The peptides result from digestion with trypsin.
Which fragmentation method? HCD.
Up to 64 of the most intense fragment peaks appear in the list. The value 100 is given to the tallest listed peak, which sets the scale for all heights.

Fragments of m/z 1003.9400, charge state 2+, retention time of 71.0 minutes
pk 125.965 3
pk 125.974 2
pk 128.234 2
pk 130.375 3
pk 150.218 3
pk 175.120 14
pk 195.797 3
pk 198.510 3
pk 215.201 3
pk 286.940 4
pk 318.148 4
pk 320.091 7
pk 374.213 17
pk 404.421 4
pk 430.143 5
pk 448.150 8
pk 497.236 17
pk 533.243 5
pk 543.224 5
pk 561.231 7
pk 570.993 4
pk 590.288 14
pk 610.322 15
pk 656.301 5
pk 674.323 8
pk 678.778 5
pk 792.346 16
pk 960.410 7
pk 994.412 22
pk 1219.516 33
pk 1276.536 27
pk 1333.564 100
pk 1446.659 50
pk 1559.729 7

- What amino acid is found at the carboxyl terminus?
  Arginine [R].

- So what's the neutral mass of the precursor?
  2005.865 Da [(m/z − 1.00728) × 2].

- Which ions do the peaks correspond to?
  m/z 175.120: y1
m/z 318.148: internal-GM[Oxidation]I
m/z 320.091: internal-DGM[Oxidation]
m/z 374.213: y3
m/z 430.143: b5-H2O
m/z 448.150: b5
m/z 497.236: b6-CH4SO
m/z 543.224: b6-H2O
m/z 561.231: b6
m/z 590.288: y5
m/z 610.322: b7-CH4SO
m/z 656.301: b7-H2O
m/z 674.323: b7
m/z 792.346: y7
m/z 994.412: y9
m/z 1219.516: y11
m/z 1276.536: y12
m/z 1333.564: y13
m/z 1446.659: y14
m/z 1559.729: y15

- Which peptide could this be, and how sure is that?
  GADGM[Oxidation]ILGGPQSDSDTDAQR, 99%

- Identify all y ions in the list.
  y1, y3, y5, y7, y9, y11, y12, y13, y14 and y15.